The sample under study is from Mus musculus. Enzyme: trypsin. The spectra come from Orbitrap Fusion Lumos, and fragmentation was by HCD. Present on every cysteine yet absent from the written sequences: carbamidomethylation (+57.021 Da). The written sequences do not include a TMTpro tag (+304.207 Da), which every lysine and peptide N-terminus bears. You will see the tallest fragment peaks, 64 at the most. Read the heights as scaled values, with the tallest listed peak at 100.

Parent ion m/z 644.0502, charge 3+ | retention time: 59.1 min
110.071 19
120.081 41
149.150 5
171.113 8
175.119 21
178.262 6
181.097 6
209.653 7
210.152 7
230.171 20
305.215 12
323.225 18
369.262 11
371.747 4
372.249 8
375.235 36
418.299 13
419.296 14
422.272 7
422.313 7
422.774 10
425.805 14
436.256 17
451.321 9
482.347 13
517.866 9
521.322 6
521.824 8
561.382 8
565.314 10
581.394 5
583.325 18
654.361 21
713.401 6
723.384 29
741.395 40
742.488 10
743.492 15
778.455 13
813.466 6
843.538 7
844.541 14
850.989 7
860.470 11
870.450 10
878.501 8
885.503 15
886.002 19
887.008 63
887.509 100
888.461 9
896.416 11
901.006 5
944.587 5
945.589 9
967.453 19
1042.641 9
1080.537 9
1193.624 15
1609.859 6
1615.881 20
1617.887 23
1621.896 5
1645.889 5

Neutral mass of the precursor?
Result 1929.129 Da; calc: (m/z − 1.00728) × 3.

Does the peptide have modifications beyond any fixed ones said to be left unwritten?
No, there is none to report.

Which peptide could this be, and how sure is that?
KLIASMTSDSLR
Match probability: 99%

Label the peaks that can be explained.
{"y1": 175.12, "y3": 375.24, "y8": 896.42, "y9": 967.45, "y10": 1080.54, "y11": 1193.62, "b1^2": 369.26, "b2^2": 425.81, "b3^2": 482.35, "b4^2": 517.87, "b5^2": 561.38, "b9^2": 778.46, "intact tag": 305.22}

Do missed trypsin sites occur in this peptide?
1, on the C-terminal side of K1.

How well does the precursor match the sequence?
The error is +3.8 ppm, given a calculated m/z of 644.0478.

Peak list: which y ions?
y1, y3, y8, y9, y10 and y11.

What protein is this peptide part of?
Coagulation factor XIII A chain (F13a1, Q8BH61), residues 705 to 716.